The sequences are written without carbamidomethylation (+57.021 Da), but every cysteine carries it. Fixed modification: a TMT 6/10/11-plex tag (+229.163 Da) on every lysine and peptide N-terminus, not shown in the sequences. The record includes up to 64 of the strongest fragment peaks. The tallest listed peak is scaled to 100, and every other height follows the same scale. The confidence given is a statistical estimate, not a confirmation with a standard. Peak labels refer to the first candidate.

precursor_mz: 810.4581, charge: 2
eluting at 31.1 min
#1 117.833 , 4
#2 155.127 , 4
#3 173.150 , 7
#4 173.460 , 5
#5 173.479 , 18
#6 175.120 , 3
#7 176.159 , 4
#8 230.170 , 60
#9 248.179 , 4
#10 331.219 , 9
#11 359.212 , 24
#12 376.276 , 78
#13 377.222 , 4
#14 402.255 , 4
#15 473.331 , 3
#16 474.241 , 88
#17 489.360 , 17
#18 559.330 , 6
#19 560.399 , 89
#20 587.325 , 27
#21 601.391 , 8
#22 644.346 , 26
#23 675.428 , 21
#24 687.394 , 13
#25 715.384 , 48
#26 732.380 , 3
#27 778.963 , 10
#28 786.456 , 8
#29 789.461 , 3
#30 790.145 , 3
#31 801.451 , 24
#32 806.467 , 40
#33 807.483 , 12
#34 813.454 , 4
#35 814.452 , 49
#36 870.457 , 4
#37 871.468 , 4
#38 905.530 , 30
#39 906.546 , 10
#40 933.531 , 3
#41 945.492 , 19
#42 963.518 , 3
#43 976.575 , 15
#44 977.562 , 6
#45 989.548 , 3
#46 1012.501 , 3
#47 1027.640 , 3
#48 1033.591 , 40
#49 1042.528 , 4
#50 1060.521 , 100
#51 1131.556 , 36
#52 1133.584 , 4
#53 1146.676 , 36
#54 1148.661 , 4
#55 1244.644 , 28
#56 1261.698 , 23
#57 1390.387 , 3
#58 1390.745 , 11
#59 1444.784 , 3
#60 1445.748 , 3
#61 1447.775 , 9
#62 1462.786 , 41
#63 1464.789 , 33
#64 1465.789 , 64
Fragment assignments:
ion	m/z
tag ion	230.170
a1	331.219
b1	359.212
y1	376.276
b2	474.241
y2	489.360
a3	559.330
y3	560.399
b3	587.325
b4	644.346
y4	675.428
b5	715.384
a6	786.456
p-18^2	801.451
y5	806.467
b6	814.452
y6	905.530
b7	945.492
y7	976.575
y8	1033.591
b8	1060.521
b9	1131.556
y9	1146.676
b10	1244.644
y10	1261.698
Match: EDLGAVMDAIK - 99%
Modified residues: only the fixed ones
Chemical formula: C65[13C]8H124N14[15N]2O22S
Theoretical neutral mass: 1618.9006 Da
Mass error: +0.7 ppm
Cleavages seen: 10 of 10
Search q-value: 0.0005
Protein's organism: Chlamydomonas reinhardtii
Neutral mass: 1618.902 Da

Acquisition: The sample is from Chlamydomonas reinhardtii. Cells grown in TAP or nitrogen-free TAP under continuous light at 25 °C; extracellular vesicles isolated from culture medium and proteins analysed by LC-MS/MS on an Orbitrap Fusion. The sample: material: extracellular vesicles from culture medium. Protein digestion was performed with trypsin. Acquisition details: instrument Orbitrap Fusion, fragmentation HCD.